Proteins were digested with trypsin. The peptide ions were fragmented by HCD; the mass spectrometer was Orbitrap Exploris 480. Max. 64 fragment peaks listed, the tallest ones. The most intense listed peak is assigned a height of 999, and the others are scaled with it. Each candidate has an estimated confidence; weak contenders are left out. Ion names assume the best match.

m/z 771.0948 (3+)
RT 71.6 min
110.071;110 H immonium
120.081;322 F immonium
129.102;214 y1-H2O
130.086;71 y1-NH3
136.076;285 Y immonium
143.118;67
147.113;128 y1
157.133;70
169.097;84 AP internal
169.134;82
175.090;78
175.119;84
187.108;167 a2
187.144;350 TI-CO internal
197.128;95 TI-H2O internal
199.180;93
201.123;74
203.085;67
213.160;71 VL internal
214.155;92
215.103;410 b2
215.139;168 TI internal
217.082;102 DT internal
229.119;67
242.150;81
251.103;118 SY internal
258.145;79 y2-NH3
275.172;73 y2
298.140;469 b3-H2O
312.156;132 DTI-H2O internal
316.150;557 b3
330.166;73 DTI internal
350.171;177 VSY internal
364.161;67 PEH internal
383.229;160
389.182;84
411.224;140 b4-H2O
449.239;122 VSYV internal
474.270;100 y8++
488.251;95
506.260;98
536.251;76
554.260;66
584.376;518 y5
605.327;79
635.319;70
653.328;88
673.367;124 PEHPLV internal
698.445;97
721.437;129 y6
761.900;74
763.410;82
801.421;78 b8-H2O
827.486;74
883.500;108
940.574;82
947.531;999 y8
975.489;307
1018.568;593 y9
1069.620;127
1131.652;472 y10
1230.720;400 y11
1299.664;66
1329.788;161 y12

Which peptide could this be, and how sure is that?
VDTIFGVSYVVLAPEHPLVQK (secure)

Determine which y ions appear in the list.
y1, y2, y5, y6, y8, y9, y10, y11 and y12.